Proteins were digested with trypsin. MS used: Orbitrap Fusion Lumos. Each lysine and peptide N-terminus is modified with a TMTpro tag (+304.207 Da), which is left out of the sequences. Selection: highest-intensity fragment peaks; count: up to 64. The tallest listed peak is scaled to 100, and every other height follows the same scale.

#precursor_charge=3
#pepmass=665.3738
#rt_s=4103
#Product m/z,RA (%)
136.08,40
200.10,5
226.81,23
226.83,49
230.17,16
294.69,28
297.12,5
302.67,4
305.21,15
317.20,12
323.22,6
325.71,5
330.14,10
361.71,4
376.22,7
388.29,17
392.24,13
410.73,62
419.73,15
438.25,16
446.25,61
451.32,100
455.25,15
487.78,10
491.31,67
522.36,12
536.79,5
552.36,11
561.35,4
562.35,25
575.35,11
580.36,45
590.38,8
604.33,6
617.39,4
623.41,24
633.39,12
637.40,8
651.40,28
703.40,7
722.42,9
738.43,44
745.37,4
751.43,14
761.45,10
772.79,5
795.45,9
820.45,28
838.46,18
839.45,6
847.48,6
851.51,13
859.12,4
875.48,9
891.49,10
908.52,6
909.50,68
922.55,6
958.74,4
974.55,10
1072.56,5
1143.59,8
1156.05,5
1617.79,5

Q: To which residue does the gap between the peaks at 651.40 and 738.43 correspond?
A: A difference of 87.03 is observed; it matches serine (S), residue mass 87.03.

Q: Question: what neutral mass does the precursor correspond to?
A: 1993.100 Da; that is (m/z − 1.00728) times 3.

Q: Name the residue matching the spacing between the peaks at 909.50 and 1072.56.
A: Gap of 163.06 observed, consistent with residue mass 163.06 for tyrosine (Y).

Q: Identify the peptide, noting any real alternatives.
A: SVPYSAYALSAEK (99%)

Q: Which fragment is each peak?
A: 136.08: Y immonium, 305.21: intact tag, 317.20: y3-H2O^2, 392.24: b1, 451.32: y1, 491.31: b2, 562.35: y2-H2O, 580.36: y2, 633.39: y3-H2O, 651.40: y3, 738.43: y4, 751.43: b4, 820.45: b5-H2O, 838.46: b5, 851.51: y5, 891.49: b6-H2O, 909.50: b6, 922.55: y6, 1072.56: b7, 1143.59: b8
Apparently also in the isolation window: ASVAQNVILNETK, charge 3, m/z 665.73; its peaks: 552.36: y2, 761.45: b5, 795.45: y4, 875.48: b6, 974.55: b7